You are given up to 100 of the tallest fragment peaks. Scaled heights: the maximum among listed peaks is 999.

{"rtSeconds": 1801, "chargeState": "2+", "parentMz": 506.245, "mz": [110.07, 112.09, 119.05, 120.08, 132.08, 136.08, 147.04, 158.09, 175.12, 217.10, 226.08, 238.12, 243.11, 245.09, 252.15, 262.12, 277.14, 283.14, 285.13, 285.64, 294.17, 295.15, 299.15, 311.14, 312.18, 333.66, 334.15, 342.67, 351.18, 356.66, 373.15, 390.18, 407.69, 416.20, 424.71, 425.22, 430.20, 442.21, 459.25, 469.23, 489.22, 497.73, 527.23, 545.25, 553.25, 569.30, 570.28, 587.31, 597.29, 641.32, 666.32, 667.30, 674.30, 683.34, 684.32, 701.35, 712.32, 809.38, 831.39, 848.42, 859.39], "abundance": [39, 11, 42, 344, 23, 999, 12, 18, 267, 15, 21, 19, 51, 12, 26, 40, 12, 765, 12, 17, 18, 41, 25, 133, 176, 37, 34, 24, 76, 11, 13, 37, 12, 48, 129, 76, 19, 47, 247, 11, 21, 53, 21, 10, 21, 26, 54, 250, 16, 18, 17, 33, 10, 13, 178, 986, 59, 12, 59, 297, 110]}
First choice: YFNQFHR, 0.99
Chemical formula: C48H62N14O11
Explained intensity: 87%
Protein match: Calreticulin-3 (CALR3, Q96L12)
Residues: 374-380
Order not shown by the fragments: none
Peak assignments: 110.07 [H immonium] | 112.09 [R-NH3 immonium] | 120.08 [F immonium] | 136.08 [Y immonium] | 158.09 [y1-NH3] | 175.12 [y1] | 243.11 [int NQ] | 262.12 [int FN] | 283.14 [a2] | 285.13 [int FH] | 285.64 [y4-NH3^2+] | 294.17 [y2-H2O] | 295.15 [y2-NH3] | 311.14 [b2] | 312.18 [y2] | 342.67 [y5-NH3^2+] | 351.18 [y5^2+] | 390.18 [int FNQ] | 416.20 [y6-NH3^2+] | 424.71 [y6^2+] | 459.25 [y3] | 497.73 [prec-NH3^2+] | 527.23 [int NQFH] | 553.25 [b4] | 569.30 [y4-H2O] | 570.28 [y4-NH3] | 587.31 [y4] | 684.32 [y5-NH3] | 701.35 [y5] | 831.39 [y6-NH3] | 848.42 [y6]

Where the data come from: This sample is of Homo sapiens origin. Fragmentation by HCD.